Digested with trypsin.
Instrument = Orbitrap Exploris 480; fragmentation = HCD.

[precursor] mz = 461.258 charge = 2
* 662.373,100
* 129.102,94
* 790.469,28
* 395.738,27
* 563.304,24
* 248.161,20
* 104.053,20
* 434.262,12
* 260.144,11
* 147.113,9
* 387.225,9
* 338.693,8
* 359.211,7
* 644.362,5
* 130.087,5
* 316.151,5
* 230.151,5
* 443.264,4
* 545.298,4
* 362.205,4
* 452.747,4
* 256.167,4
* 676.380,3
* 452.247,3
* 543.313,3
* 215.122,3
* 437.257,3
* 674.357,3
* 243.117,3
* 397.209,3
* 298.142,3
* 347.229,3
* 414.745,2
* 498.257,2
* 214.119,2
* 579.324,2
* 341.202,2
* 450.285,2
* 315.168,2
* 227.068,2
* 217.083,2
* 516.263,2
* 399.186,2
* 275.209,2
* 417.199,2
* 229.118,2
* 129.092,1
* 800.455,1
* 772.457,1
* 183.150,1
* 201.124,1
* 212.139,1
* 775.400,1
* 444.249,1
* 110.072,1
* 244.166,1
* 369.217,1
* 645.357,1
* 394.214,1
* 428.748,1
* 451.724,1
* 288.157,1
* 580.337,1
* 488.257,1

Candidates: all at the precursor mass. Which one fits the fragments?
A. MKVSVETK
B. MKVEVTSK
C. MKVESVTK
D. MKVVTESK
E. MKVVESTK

C, that is, MKVESVTK. Number of matched b and y ions: 10 for A, 10 for B, 13 for C, 8 for D and 10 for E.

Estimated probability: 0.99
Peak assignments: immonium M at 104.053 | y1-H2O at 129.102 | y1-NH3 at 130.087 | y1 at 147.113 | internal VT at 201.124 | internal ES at 217.083 | internal VE at 229.118 | y2-H2O at 230.151 | b2-NH3 at 243.117 | y2 at 248.161 | b2 at 260.144 | internal SVT at 288.157 | internal VES-H2O at 298.142 | internal VES at 316.151 | b3-H2O at 341.202 | y3 at 347.229 | b3 at 359.211 | y7-NH3^2 at 387.225 | y7^2 at 395.738 | internal ESVT at 417.199 | y4 at 434.262 | internal KVES at 444.249 | prec-NH3^2 at 452.747 | b4 at 488.257 | y5-H2O at 545.298 | y5 at 563.304 | y6-H2O at 644.362 | y6 at 662.373 | b6 at 674.357 | y7-H2O at 772.457 | b7 at 775.400 | y7 at 790.469